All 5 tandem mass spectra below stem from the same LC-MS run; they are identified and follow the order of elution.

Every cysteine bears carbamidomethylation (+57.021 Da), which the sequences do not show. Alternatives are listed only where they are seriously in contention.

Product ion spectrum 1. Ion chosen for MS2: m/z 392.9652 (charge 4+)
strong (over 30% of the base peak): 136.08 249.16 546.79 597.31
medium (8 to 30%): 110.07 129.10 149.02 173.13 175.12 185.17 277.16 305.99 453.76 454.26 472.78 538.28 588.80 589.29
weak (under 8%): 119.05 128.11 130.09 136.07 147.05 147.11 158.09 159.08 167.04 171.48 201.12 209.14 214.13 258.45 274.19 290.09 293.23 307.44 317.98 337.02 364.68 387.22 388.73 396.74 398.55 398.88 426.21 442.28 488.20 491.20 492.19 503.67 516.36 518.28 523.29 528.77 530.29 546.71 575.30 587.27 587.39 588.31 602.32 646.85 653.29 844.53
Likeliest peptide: YIVTGENGHRPAVR
Probability correct: 0.99
Matched intensity: 71%; Protein match: WD repeat-containing protein 62 (WDR62, O43379); Protein positions: 125-138; Order not fixed by the main ion series: Y1-I2, G8-R10, P11-A12
Marked peaks: {"immonium H": 110.07, "immonium Y": 136.08, "y1-NH3": 158.09, "internal TG": 159.08, "internal VT-CO": 173.13, "y1": 175.12, "internal VT": 201.12, "a2": 249.16, "y2": 274.19, "b2": 277.16, "y7²⁺": 396.74, "y11³⁺": 398.55, "y11³⁺ 13C": 398.88, "y4": 442.28, "y8²⁺": 453.76, "y8²⁺ 13C": 454.26, "y9²⁺": 518.28, "y10-NH3²⁺": 538.28, "y10²⁺": 546.79, "y11-H2O²⁺": 588.31, "y11-NH3²⁺": 588.80, "y11²⁺": 597.31, "y12²⁺": 646.85}

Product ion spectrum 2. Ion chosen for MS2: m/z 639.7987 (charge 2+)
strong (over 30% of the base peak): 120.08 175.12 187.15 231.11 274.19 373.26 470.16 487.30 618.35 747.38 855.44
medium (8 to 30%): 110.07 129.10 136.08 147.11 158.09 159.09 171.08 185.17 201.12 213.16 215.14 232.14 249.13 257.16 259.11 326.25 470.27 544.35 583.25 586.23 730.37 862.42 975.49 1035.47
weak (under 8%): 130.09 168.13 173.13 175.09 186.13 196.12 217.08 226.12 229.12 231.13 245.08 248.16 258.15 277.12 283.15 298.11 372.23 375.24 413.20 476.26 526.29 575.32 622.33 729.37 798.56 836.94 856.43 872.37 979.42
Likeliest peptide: (+42.01)-TCLDEMNVVR
Probability correct: 0.99
Matched intensity: 39%; Protein match: Protein kinase C-binding protein NELL2 (NELL2, Q99435); Protein positions: 772-781; Order not fixed by the main ion series: T1-C2
Marked peaks: {"y1-NH3": 158.09, "y1": 175.12, "y2-NH3": 257.16, "y2": 274.19, "y3": 373.26, "y4-NH3": 470.27, "y4": 487.30, "y5": 618.35, "y6-H2O": 729.37, "y6-NH3": 730.37, "y6": 747.38, "y7": 862.42, "y8": 975.49}

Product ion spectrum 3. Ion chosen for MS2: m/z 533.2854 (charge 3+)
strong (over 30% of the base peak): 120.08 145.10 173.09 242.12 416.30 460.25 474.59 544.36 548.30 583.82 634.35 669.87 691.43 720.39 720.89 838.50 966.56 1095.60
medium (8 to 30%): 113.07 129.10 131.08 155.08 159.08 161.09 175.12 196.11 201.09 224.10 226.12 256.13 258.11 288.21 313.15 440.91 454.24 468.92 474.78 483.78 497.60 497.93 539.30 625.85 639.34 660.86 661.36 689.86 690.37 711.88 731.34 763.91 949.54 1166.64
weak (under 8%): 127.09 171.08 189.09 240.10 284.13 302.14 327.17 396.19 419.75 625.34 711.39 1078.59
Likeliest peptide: ASTATAEQFFQKLR
Probability correct: 0.99
Matched intensity: 75%; Protein match: Protein kinase C-binding protein NELL2 (NELL2, Q99435); Protein positions: 69-82; Order not fixed by the main ion series: none
Marked peaks: {"immonium F": 120.08, "a2": 131.08, "internal TA-CO": 145.10, "internal TA-H2O": 155.08, "b2": 159.08, "internal ST-CO": 161.09, "internal ST-H2O": 171.08, "internal TA": 173.09, "y1": 175.12, "internal ST": 189.09, "internal AE": 201.09, "internal EQ-H2O": 240.10, "b3-H2O": 242.12, "internal EQ": 258.11, "internal TAE-H2O": 284.13, "y2": 288.21, "internal TAE": 302.14, "b4-H2O": 313.15, "y3": 416.30, "y6²⁺": 419.75, "y7²⁺": 483.78, "y8-H2O²⁺": 539.30, "y4": 544.36, "y8²⁺": 548.30, "y9²⁺": 583.82, "y10-H2O²⁺": 625.34, "y10-H2O²⁺ 13C": 625.85, "y10²⁺": 634.35, "y11-H2O²⁺": 660.86, "y11-H2O²⁺ 13C": 661.36, "y11²⁺": 669.87, "y5": 691.43, "y12-NH3²⁺": 711.88, "y12²⁺": 720.39, "y12²⁺ 13C": 720.89, "y13²⁺": 763.91, "y6": 838.50, "y7-NH3": 949.54, "y7": 966.56, "y8": 1095.60, "y9": 1166.64}

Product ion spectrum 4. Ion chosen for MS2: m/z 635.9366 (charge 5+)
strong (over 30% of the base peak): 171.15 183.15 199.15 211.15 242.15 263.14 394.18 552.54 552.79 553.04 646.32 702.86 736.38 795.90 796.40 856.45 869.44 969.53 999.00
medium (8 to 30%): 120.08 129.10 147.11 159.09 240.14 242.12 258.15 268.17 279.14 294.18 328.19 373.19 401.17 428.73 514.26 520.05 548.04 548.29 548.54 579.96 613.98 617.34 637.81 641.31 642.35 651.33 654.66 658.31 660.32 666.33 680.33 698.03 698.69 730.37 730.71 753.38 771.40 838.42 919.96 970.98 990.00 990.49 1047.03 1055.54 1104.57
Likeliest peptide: VVEKPSTDLPLGTTFWLGQRNNAHGYFK
Probability correct: 0.99
Matched intensity: 62%; Protein match: Protein kinase C-binding protein NELL2 (NELL2, Q99435); Protein positions: 175-202; Order not fixed by the main ion series: K4-D8, G12-T13, G18-A23, H24-Y26
Marked peaks: {"immonium F": 120.08, "y1-H2O": 129.10, "y1": 147.11, "immonium W": 159.09, "a2": 171.15, "internal LP-CO": 183.15, "b2": 199.15, "internal LP": 211.15, "internal EK-H2O": 240.14, "internal EK": 258.15, "b5-H2O²⁺": 268.17, "y2": 294.18, "b3": 328.19, "internal PSTD": 401.17, "b8²⁺": 428.73, "y14³⁺": 579.96, "internal PLGTTF": 617.34, "y11-NH3²⁺": 637.81, "y11²⁺": 646.32, "y5": 651.33, "y17³⁺": 666.33, "y12²⁺": 702.86, "y19³⁺": 736.38, "y13²⁺": 795.90, "y13²⁺ 13C": 796.40, "b8": 856.45, "y14²⁺": 869.44, "y15²⁺": 919.96, "b9": 969.53, "y17-H2O²⁺": 990.00, "y17-NH3²⁺": 990.49, "y17²⁺": 999.00, "y18-NH3²⁺": 1047.03, "y18²⁺": 1055.54}

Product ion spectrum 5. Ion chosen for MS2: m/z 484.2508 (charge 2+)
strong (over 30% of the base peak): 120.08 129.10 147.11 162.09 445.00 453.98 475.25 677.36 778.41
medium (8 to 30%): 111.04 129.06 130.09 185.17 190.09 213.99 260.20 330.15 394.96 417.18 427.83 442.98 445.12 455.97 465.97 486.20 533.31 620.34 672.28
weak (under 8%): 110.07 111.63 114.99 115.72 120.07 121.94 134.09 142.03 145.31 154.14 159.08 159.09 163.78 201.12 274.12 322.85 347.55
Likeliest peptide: (+42.01)-FTGSSWIK
Probability correct: 0.99
Matched intensity: 60%; Protein match: Protein kinase C-binding protein NELL2 (NELL2, Q99435); Protein positions: 782-789; Order not fixed by the main ion series: S5-W6
Marked peaks: {"immonium F": 120.08, "y1-H2O": 129.10, "y1-NH3": 130.09, "y1": 147.11, "internal TG": 159.08, "immonium W": 159.09, "a1": 162.09, "b1": 190.09, "y2": 260.20, "internal SW": 274.12, "b3-H2O": 330.15, "b4-H2O": 417.18, "p-H2O²⁺": 475.25, "y4": 533.31, "y5": 620.34, "y6": 677.36, "y7": 778.41}

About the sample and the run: The biological material was derived from Homo sapiens. The protein sample was treated with trypsin for digestion. The fragments were produced by HCD.